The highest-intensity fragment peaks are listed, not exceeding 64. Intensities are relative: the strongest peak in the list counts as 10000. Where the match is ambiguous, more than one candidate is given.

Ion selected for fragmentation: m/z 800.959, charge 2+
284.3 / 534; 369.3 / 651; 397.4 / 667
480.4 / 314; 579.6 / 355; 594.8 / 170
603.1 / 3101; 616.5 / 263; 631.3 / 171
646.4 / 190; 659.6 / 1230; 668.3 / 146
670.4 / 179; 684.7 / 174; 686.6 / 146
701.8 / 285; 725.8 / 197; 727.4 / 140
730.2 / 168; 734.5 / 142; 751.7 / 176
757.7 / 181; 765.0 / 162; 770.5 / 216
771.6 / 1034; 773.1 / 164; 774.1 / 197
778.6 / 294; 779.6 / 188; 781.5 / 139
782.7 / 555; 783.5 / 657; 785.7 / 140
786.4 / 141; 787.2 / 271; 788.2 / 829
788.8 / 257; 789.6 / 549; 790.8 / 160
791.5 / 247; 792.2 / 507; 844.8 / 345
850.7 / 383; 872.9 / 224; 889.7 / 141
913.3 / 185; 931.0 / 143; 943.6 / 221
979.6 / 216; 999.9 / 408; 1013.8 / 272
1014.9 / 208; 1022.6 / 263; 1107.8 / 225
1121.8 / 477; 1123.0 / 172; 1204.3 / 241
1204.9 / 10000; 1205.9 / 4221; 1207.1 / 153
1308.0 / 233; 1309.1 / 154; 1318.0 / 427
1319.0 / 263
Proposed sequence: IGIIPQETAVVWFK (high, 99%)
Modified residues: none | Calculated mass: 1599.9025 Da | Intensity explained: 66% | Bonds covered: 8 of 13 | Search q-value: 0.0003 | Source protein: Chlorophyll a-b binding protein, chloroplastic (Lhca3-2, D8TDJ6) | Position in protein: 129-142 | Organism: Selaginella moellendorffii | Order not shown by the fragments: I1-I3, T8-V10, F13-K14
Explained peaks:
284.3 / 534 b3; 369.3 / 651 n/a; 397.4 / 667 b4
480.4 / 314 y3; 579.6 / 355 y4; 594.8 / 170 n/a
603.1 / 3101 y10^2; 616.5 / 263 n/a; 631.3 / 171 n/a
646.4 / 190 n/a; 659.6 / 1230 y11^2; 668.3 / 146 n/a
670.4 / 179 n/a; 684.7 / 174 n/a; 686.6 / 146 n/a
701.8 / 285 n/a; 725.8 / 197 n/a; 727.4 / 140 n/a
730.2 / 168 n/a; 734.5 / 142 n/a; 751.7 / 176 n/a
757.7 / 181 n/a; 765.0 / 162 n/a; 770.5 / 216 n/a
771.6 / 1034 n/a; 773.1 / 164 n/a; 774.1 / 197 n/a
778.6 / 294 n/a; 779.6 / 188 n/a; 781.5 / 139 n/a
782.7 / 555 n/a; 783.5 / 657 n/a; 785.7 / 140 n/a
786.4 / 141 n/a; 787.2 / 271 n/a; 788.2 / 829 n/a
788.8 / 257 n/a; 789.6 / 549 n/a; 790.8 / 160 n/a
791.5 / 247 n/a; 792.2 / 507 precursor-H2O^2; 844.8 / 345 n/a
850.7 / 383 y7; 872.9 / 224 n/a; 889.7 / 141 n/a
913.3 / 185 n/a; 931.0 / 143 n/a; 943.6 / 221 n/a
979.6 / 216 y8; 999.9 / 408 n/a; 1013.8 / 272 n/a
1014.9 / 208 n/a; 1022.6 / 263 b10; 1107.8 / 225 y9
1121.8 / 477 b11; 1123.0 / 172 b11 M+1; 1204.3 / 241 n/a
1204.9 / 10000 y10; 1205.9 / 4221 y10 M+1; 1207.1 / 153 n/a
1308.0 / 233 b12; 1309.1 / 154 b12 M+1; 1318.0 / 427 y11
1319.0 / 263 y11 M+1

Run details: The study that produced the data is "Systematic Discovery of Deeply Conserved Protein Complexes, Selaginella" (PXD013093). The sample originates from Selaginella moellendorffii. Cleaved with trypsin. Data were collected on Orbitrap Fusion Lumos. Fragment masses are of low resolution, good to about 0.5 m/z.